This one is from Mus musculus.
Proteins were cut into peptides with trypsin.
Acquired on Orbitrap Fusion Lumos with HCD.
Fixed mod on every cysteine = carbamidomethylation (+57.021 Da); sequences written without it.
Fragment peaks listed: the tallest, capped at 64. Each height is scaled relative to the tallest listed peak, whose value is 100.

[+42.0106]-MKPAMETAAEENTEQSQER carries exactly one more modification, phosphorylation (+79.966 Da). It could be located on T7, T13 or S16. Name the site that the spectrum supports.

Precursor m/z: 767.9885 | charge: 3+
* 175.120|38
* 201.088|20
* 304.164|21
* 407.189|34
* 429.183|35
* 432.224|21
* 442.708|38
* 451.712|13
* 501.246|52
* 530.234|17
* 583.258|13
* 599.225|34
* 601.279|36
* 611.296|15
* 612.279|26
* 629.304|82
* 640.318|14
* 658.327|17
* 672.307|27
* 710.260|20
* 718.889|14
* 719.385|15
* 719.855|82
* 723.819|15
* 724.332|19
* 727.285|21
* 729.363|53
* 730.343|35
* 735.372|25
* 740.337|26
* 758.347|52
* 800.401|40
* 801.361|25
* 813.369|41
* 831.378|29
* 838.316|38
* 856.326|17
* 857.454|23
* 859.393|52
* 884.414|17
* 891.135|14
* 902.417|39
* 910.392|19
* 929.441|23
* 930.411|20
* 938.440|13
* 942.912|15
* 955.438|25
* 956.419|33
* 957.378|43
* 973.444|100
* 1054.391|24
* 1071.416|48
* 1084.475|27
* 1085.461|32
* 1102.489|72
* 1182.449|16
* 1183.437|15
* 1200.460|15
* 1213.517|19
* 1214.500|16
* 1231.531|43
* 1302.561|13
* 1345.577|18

A modification at S16 accounts for y4 at 599.225, b13²⁺ at 723.819 and y6 at 856.326, whereas one at T13 does not. There is a fit between b8 at 902.417, y7 at 957.378 and y8 at 1071.416 and S16, and none between b8 at 902.417, y7 at 957.378 and y8 at 1071.416 and T7. [+42.0106]-MKPAMETAAEENTEQS[+79.9663]QER, with S16 as the site.

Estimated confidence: 99%
Explained peaks:
- 175.120: y1
- 201.088: internal AE
- 304.164: y2
- 407.189: b7-H2O²⁺
- 429.183: internal PAME
- 432.224: y3
- 442.708: b8-H2O²⁺
- 451.712: b8²⁺
- 501.246: y4-H3PO4
- 530.234: internal PAMET
- 599.225: y4
- 601.279: b5
- 629.304: y5-H3PO4
- 710.260: y5-NH3
- 723.819: b13²⁺
- 727.285: y5
- 758.347: y6-H3PO4
- 813.369: b7-H2O
- 831.378: b7
- 838.316: y6-H2O
- 856.326: y6
- 859.393: y7-H3PO4
- 884.414: b8-H2O
- 902.417: b8
- 955.438: b9-H2O
- 956.419: b9-NH3
- 957.378: y7
- 973.444: b9
- 1054.391: y8-NH3
- 1071.416: y8
- 1084.475: b10-H2O
- 1085.461: b10-NH3
- 1102.489: b10
- 1182.449: y9-H2O
- 1183.437: y9-NH3
- 1200.460: y9
- 1213.517: b11-H2O
- 1214.500: b11-NH3
- 1231.531: b11
- 1302.561: y11-H3PO4
- 1345.577: b12